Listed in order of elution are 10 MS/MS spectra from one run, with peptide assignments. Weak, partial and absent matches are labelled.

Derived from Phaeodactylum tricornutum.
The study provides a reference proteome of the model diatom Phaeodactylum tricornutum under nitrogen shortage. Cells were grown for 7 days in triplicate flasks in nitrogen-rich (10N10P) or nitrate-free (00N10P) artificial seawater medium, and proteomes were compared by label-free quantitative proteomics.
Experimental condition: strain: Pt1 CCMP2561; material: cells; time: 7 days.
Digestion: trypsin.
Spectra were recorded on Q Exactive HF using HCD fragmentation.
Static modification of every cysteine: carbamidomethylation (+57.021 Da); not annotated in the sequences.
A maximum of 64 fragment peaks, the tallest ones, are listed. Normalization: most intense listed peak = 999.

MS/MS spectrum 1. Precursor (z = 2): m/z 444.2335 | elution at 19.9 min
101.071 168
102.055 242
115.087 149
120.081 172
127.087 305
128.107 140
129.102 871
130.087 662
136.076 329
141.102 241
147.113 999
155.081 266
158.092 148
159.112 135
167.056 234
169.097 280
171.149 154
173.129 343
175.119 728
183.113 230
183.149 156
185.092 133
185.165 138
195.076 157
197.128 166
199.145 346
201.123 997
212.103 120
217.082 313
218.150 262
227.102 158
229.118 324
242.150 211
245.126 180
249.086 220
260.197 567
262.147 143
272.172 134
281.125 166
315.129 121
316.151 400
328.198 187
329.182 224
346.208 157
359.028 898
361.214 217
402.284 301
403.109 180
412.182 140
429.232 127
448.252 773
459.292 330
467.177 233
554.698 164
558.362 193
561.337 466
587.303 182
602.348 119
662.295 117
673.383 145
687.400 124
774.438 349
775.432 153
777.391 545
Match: GDGPLSVSR 90%
Modifications: none; Elemental formula: C36H62N12O14; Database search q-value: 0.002; Protein match: PDZ domain-containing protein (PHATRDRAFT_42501, B7FRI1)
Matched peaks:
158.09	y_1-17
175.12	y_1
245.13	y_2-17
262.15	y_2
361.21	y_3
448.25	y_4
561.34	y_5
Likely also present: ISEVLQAK, 2+, precursor 444.26. Ions: y_1 147.11, b_2 201.12, y_2 218.15, y_3 346.21, b_4 429.23, y_4 459.29, y_5 558.36, y_6 687.40, y_7 774.44

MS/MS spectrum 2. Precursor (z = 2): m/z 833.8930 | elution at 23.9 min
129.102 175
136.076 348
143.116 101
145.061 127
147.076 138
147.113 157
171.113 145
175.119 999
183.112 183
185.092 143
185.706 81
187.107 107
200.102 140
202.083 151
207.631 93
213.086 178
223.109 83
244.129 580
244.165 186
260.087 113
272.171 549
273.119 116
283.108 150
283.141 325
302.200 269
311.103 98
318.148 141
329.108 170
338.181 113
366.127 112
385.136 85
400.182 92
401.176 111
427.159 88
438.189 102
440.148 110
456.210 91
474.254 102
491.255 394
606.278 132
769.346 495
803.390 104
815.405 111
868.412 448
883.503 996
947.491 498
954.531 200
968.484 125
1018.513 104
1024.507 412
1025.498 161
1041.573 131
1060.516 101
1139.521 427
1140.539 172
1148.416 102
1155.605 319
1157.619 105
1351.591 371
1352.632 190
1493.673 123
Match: no reliable match

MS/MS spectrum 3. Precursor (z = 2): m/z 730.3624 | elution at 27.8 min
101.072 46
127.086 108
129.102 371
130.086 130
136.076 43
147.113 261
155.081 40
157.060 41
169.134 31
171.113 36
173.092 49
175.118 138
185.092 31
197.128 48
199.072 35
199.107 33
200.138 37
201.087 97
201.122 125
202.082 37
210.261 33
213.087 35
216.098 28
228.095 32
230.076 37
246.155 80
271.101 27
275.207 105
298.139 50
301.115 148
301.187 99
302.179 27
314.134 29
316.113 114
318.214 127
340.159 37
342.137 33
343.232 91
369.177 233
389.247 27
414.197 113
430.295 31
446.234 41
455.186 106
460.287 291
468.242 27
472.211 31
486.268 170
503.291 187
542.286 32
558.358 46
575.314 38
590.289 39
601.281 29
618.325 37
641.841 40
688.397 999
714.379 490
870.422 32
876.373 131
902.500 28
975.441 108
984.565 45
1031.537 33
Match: AEDIETNQEVAIK 60%
Matched peaks:
101.07	imm(Q)
129.10	y_1-18
130.09	y_1-17
147.11	y_1
173.09	a_2
201.09	b_2
316.11	b_3
902.50	y_8
1031.54	y_9

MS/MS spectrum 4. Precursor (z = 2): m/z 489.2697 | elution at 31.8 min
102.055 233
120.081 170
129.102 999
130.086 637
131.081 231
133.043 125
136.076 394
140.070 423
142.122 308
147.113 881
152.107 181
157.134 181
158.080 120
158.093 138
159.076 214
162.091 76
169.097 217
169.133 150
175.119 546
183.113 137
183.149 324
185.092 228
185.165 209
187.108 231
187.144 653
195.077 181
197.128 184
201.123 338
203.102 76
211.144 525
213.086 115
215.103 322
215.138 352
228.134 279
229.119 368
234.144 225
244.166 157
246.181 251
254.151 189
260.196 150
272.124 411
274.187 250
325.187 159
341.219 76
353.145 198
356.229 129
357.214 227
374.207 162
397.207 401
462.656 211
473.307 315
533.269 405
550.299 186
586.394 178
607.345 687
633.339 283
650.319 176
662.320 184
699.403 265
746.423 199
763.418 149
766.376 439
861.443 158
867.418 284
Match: VDGVPLYSK 90%
Modifications: none; Elemental formula: C45H72N10O14; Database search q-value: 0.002; Protein match: Protein phosphatase (PTTT1_LOCUS52620, A0A8J9XA82)
Matched peaks:
129.10	y_1-18
130.09	y_1-17
136.08	imm(Y)
147.11	y_1
187.11	a_2
215.10	b_2
234.14	y_2
254.15	internal GVP
272.12	b_3
374.21	internal PLY
397.21	y_3
607.35	y_5

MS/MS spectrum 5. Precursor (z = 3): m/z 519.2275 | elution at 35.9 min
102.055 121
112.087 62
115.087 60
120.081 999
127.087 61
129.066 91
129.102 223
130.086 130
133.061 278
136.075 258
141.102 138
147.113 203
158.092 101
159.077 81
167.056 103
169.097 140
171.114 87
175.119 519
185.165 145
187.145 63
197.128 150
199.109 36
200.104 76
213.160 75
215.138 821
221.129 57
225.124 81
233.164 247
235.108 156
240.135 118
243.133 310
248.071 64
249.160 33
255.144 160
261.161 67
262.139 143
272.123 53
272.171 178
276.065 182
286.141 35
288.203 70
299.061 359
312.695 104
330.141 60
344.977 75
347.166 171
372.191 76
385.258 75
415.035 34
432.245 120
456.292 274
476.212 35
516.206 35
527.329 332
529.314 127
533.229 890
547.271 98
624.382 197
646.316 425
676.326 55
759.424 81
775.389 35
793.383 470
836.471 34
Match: unknown
Part of the spectrum fits: EIFIGEGDR, 2+, precursor 518.26. Ions: y_1 175.12, b_2 243.13, y_3 347.17, y_4 476.21, y_5 533.23, y_6 646.32, y_7 793.38

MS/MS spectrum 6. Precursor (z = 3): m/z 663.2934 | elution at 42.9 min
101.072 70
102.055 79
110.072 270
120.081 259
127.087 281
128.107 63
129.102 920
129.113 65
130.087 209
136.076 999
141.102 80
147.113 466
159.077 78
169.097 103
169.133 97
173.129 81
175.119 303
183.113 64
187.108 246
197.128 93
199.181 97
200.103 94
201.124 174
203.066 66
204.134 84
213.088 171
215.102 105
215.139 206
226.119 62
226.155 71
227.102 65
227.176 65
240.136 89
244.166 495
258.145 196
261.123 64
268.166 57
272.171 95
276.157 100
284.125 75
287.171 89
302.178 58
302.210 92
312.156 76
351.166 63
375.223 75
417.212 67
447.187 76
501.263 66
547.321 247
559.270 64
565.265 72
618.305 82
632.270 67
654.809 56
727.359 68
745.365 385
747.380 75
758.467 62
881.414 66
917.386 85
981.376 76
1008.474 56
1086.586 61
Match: LPYADQGYVDDDADVM(ox)GK 70%
Matched peaks:
101.07	imm(Q)
129.10	y_1-18
130.09	y_1-17
136.08	imm(Y)
147.11	y_1
187.11	y_2-17
204.13	y_2
287.17	y_3-64
351.17	y_3
447.19	internal PYAD
501.26	y_5-64
565.27	y_5
632.27	internal PYADQG
745.37	b_7
917.39	y_9-64
981.38	y_9

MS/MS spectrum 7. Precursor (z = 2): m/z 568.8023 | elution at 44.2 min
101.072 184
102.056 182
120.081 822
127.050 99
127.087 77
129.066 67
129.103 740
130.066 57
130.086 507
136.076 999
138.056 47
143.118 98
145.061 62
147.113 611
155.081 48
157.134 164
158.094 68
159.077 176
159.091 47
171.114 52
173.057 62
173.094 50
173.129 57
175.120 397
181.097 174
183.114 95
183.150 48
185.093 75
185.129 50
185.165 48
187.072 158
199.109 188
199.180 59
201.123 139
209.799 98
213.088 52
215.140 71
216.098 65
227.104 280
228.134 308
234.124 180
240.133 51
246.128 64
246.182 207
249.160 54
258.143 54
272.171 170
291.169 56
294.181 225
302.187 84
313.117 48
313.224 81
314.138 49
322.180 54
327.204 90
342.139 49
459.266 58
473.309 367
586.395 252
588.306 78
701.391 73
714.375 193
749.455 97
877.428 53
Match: GDTNYIGGIVK 90%
Modifications: none; Elemental formula: C50H81N13O17; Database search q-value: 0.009; Protein match: Single-stranded DNA-binding protein (ycf41, A0A6B9XN38)
Matched peaks:
129.10	y_1-18
130.09	y_1-17
136.08	imm(Y)
145.06	a_2
147.11	y_1
173.06	b_2
228.13	internal IGG
246.18	y_2
327.20	internal GGIV
473.31	y_5
586.40	y_6
749.46	y_7

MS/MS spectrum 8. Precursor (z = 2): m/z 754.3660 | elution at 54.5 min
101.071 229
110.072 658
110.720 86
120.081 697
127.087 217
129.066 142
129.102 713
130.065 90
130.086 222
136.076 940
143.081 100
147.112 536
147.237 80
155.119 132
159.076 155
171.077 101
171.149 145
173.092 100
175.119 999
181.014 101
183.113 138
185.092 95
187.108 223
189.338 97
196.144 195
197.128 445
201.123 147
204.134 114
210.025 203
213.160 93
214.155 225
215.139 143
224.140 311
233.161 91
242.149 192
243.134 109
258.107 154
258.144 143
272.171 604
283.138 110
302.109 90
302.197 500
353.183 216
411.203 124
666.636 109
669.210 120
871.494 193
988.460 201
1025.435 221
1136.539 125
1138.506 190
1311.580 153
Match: QLQLSTFCEEPR 70%
Matched peaks:
101.07	a_1
120.08	imm(F)
175.12	y_1
214.16	a_2
224.14	b_2-18
242.15	b_2
272.17	y_2
353.18	b_3-17
1025.44	y_8
1138.51	y_9

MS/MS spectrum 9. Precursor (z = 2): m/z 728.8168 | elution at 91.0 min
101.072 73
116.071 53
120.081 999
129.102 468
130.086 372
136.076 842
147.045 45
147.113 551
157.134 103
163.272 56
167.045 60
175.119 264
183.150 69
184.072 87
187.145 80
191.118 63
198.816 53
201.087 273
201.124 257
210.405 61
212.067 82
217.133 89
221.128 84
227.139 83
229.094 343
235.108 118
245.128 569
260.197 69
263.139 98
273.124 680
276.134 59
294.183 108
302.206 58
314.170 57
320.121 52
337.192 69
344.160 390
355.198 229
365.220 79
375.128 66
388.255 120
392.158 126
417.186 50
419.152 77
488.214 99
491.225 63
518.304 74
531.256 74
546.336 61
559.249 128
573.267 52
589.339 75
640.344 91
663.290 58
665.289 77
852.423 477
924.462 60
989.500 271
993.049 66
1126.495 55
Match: none found

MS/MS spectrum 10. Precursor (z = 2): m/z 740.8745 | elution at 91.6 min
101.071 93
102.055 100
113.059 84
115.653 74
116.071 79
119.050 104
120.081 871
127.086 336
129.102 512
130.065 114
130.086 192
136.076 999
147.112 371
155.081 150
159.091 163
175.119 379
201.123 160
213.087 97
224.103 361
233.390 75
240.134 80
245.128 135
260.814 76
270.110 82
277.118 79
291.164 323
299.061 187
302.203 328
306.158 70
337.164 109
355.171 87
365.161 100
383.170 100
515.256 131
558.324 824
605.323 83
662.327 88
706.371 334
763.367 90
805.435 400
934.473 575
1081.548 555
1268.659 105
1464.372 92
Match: not identified